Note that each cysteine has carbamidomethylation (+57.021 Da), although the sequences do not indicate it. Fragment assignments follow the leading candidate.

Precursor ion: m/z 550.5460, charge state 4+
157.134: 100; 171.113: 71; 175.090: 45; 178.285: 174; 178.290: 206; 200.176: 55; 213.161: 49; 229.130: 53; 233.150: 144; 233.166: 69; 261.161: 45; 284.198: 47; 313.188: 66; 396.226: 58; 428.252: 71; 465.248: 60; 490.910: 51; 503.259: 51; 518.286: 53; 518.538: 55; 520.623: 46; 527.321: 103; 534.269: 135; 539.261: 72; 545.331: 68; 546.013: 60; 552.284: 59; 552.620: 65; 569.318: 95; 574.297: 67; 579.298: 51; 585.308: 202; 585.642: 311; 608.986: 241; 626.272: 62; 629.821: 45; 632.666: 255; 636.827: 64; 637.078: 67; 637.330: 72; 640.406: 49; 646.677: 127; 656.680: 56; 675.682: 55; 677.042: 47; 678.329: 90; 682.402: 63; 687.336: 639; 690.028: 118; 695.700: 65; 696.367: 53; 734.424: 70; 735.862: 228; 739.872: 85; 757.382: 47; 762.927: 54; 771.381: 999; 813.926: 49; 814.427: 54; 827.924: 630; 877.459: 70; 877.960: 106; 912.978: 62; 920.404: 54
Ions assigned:
171.113  int VA
213.161  int IV
233.150  y2+
284.198  int AIV
313.188  int VAAA
428.252  y5-H2O+
490.910  b12+++
527.321  y6-H2O+
545.331  y6+
552.284  b14+++
552.620  b14+++ 13C
579.298  b9++
585.308  b15+++
585.642  b15+++ 13C
608.986  b16+++
629.821  b10++
632.666  b17+++
640.406  y7-H2O+
678.329  b11-H2O++
687.336  b11++
690.028  b19+++
735.862  b12++
771.381  b13++
827.924  b14++
877.459  b15++
877.960  b15++ 13C
912.978  b16++
Peptide matches:
1) YELHHHVQITDPAIVAAATL: 99%
Formula: C100H155N27O29; Calculated monoisotopic mass: 2198.1484 Da; Share of listed intensity explained: 65%; From protein: Chaperone protein ClpB (clpB, P63285); Protein positions: 357-376; Measured neutral mass: 2198.155 Da; Order not shown by the fragments: Y1-I9

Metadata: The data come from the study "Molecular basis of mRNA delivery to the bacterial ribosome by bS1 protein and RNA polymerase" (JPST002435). The sample material stems from Escherichia coli. Sample conditions: fraction: peptide SEC fraction 8. Proteolysis: trypsin. These are HCD spectra acquired on Orbitrap Fusion Lumos.